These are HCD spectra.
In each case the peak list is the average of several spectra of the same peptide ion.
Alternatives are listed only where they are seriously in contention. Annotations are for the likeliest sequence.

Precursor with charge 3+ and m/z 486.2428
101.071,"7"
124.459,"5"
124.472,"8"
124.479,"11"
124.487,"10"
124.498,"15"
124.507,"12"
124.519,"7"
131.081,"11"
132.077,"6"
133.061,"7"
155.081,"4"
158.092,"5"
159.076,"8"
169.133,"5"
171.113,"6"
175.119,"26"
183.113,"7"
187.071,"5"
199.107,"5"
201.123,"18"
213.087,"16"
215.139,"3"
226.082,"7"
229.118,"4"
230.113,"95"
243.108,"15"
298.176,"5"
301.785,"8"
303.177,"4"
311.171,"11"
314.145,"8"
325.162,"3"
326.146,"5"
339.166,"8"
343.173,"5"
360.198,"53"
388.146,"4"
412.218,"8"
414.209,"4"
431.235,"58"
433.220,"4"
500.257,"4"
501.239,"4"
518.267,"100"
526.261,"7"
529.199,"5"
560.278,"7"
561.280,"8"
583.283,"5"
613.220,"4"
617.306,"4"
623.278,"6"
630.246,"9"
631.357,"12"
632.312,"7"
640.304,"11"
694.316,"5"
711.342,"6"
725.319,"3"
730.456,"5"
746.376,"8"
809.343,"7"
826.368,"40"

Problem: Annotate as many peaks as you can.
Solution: y1 = 175.119, y2 = 303.177, y3 = 360.198, y4 = 431.235, y5 = 518.267, y6 = 631.357, y7 = 746.376, b2 = 199.107, b3 = 298.176, b4 = 412.218, b5 = 526.261, b6 = 583.283, b7 = 640.304, b8 = 711.342, b9 = 826.368, y1-NH3 = 158.092, y3-NH3 = 343.173, y4-NH3 = 414.209, y5-H2O = 500.257, y5-NH3 = 501.239, b7-NH3 = 623.278, b8-NH3 = 694.316, b9-NH3 = 809.343, a2 = 171.113, int. SA-CO = 131.081, int. SA = 159.076, int. LS-H2O = 183.113, int. AD = 187.071, int. LS = 201.123, int. DL = 229.118, int. PVN = 311.171, imm(Q) = 101.071

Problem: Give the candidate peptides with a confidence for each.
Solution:
* TPVNNGGADLSAGQR	0.99

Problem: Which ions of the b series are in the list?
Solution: b2, b3, b4, b5, b6, b7, b8 and b9.

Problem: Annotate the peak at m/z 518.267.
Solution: The ion at m/z 518.267 is y5, corresponding to the last 5 residues (SAGQR), charge 1+.